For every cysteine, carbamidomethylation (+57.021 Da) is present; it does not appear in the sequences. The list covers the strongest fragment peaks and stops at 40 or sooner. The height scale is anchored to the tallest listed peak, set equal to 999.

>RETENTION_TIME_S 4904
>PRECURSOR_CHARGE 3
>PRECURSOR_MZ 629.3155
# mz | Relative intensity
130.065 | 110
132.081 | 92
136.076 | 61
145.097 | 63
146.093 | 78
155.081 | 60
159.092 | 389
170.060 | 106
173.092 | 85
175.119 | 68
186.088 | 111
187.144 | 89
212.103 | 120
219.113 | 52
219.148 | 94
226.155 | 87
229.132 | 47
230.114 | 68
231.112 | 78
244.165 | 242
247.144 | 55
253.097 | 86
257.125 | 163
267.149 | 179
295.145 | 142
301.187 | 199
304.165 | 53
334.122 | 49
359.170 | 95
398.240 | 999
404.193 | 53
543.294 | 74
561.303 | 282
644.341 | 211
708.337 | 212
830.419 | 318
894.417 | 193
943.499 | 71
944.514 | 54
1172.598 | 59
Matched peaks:
| m/z | ion |
|---|---|
| 244.165 | y2+ |
| 301.187 | y3+ |
| 398.240 | y4+ |
| 561.303 | y5+ |
| 708.337 | y6+ |
| 894.417 | y7+ |
| 257.125 | b3+ |
| 404.193 | b4+ |
| 226.155 | y2-H2O+ |
| 644.341 | y6-CH4SO+ |
| 830.419 | y7-CH4SO+ |
| 943.499 | y8-CH4SO+ |
| 229.132 | a3+ |
| 145.097 | AT-CO internal |
| 155.081 | PG internal |
| 173.092 | AT internal |
| 186.088 | GQ internal |
| 212.103 | GAT-H2O internal |
| 219.148 | FV-CO internal |
| 230.114 | GAT internal |
| 247.144 | FV internal |
| 267.149 | FF-CO internal |
| 295.145 | FF internal |
| 304.165 | FVG internal |
| 334.122 | WM(ox) internal |
| 136.076 | imm. Y |
| 159.092 | imm. W |
Possible peptides:
* AGQFFVGATLWM(ox)YPGPK | firm
Molecular formula: C91H128N20O22S
Calculated monoisotopic mass: 1884.9233 Da
Cleavages seen: 8 of 16
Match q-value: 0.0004
Measured neutral mass: 1884.925 Da
Order not fixed by the main ion series: A1-Q3, F5-L10, P16-K17

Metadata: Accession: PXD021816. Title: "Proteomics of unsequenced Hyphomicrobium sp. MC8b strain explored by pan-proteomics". Source organism: Hyphomicrobium sp. MC8b. Conditions of this sample: strain: MC8b; material: cells; medium: mineral minimal medium; time: exponential phase; genome: PRJEB40967. Digestion enzyme: trypsin. Spectrometer: Q Exactive HF.